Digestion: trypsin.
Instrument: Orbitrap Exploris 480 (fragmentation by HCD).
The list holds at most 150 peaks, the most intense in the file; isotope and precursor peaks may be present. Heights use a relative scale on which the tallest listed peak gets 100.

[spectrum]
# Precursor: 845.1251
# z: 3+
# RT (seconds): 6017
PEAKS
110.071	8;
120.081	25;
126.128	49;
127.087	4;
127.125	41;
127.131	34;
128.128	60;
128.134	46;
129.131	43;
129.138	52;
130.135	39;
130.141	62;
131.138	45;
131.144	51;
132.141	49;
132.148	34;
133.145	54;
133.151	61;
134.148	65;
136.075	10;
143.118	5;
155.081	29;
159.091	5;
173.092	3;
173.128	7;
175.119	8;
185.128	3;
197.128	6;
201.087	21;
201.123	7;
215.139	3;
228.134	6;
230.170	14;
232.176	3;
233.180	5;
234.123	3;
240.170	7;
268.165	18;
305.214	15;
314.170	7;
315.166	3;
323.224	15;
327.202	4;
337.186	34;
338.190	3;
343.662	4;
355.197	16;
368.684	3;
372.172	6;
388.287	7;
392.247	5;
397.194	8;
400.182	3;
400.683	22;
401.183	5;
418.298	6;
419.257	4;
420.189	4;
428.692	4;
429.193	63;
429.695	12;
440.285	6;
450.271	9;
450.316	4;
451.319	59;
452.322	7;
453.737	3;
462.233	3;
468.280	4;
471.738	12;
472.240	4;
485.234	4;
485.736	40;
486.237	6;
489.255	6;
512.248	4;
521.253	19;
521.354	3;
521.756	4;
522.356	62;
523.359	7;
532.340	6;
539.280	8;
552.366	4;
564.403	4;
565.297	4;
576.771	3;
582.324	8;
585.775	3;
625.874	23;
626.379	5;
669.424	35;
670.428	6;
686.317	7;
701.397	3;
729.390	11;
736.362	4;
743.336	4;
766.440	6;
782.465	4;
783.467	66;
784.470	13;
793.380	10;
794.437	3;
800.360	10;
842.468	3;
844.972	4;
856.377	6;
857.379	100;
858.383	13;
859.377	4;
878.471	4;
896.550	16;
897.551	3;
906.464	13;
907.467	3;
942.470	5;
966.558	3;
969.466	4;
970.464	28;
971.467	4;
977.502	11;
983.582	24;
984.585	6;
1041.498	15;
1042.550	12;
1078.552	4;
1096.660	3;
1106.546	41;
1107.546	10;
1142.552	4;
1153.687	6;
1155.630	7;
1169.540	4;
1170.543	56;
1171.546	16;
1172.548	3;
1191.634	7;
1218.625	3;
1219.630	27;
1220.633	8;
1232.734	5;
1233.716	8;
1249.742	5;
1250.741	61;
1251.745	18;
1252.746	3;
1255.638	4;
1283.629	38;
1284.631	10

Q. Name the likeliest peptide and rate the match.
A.
1. [+304.2071]-SM[+15.9949]M[+15.9949]GGGLAEIPGLSINFAK[+304.2071]	99%

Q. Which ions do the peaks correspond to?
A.
y1 +K[+304.2071] 451.319
y2 +A 522.356
y3 +F 669.424
y4 +N 783.467
y5 +I 896.550
y6 +S 983.582
y7 +L 1096.660
y8 +G 1153.687
y9 +P 1250.741
y9(2+) 625.874
b1 +[+304.2071]-S 392.247
b2 +M[+15.9949] 539.280
b3 +M[+15.9949] 686.317
b4 +G 743.336
b5 +G 800.360
b6 +G 857.379
b7 +L 970.464
b8 +A 1041.498
b9 +E 1170.543
b10 +I 1283.629
y4-NH3 766.440
y6-NH3 966.558
y9-H2O 1232.734
y9-NH3 1233.716
b5-CH4SO 736.362
b6-CH4SO 793.380
b7-CH4SO 906.464
b8-CH4SO 977.502
b9-CH4SO 1106.546
b10-CH4SO 1219.630
a7 942.470
a9 1142.552
a10 1255.638
int. PG-CO 127.087
int. PG 155.081
int. AE-CO 173.092
int. LS-CO 173.128
int. LA 185.128
int. AE 201.087
int. LS 201.123
int. IN 228.134
int. IPG 268.165
int. LAE 314.170
int. SIN 315.166
int. PGLS 355.197
int. SINF 462.233
int. PGLSI 468.280
int. PGLSIN 582.324
immonium F 120.081
tag ion 305.214
reporter 126.128
reporter 127.125
reporter 127.131
reporter 128.128
reporter 128.134
reporter 129.131
reporter 129.138
reporter 130.135
reporter 130.141
reporter 131.138
reporter 131.144
reporter 132.141
reporter 132.148
reporter 133.145
reporter 133.151
reporter 134.148
y1 iso1 452.322
y2 iso1 523.359
y9(2+) iso1 626.379
y3 iso1 670.428
y4 iso1 784.470
b6 iso1 858.383
y5 iso1 897.551
b7-CH4SO iso1 907.467
b7 iso1 971.467
y6 iso1 984.585
b9-CH4SO iso1 1107.546
b9 iso1 1171.546
b9 iso2 1172.548
b10-CH4SO iso1 1220.633
y9 iso1 1251.745
y9 iso2 1252.746
b10 iso1 1284.631

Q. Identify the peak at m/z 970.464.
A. The ion observed at m/z 970.464 is b7. It represents the first 7 residues (SMMGGGL), charge 1+.

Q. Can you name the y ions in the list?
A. y1, y2, y3, y4, y5, y6, y7, y8 and y9.